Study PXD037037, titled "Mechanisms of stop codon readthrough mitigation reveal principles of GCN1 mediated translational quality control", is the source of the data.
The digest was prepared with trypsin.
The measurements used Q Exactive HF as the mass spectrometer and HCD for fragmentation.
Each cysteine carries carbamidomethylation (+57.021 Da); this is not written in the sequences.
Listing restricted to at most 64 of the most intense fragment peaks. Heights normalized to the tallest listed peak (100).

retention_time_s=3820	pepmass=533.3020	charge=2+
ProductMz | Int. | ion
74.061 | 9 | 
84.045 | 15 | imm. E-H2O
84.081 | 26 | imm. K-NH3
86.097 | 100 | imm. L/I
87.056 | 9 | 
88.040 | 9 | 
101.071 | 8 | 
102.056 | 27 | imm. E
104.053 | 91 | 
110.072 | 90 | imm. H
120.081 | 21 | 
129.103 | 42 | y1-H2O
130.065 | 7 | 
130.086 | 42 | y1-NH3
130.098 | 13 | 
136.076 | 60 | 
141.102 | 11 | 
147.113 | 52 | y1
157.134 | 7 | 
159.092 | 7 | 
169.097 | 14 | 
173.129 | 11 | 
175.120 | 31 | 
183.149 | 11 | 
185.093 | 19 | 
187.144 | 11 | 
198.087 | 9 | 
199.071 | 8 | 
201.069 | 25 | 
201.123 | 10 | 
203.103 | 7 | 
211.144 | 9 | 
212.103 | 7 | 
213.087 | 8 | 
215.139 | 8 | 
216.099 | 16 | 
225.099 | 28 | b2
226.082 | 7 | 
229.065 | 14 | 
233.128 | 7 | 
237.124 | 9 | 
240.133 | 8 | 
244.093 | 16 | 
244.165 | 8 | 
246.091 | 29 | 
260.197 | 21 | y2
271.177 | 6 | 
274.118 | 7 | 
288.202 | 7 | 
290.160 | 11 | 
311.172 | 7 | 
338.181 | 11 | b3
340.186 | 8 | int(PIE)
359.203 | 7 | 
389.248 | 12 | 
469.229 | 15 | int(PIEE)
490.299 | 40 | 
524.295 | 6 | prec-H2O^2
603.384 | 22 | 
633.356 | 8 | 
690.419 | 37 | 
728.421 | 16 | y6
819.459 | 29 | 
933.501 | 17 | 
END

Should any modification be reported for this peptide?
Modifications to report: none.

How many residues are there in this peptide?
Number of residues: 9.

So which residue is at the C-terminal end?
Residue: lysine (K).

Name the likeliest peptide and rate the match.
- HSIPIEELK, 95%
Likely interfering peptide: MNESITTLR (2+, m/z 532.77): 175.120 = y1, 246.091 = b2, 288.202 = y2, 490.299 = y4, 603.384 = y5, 690.419 = y6, 819.459 = y7, 933.501 = y8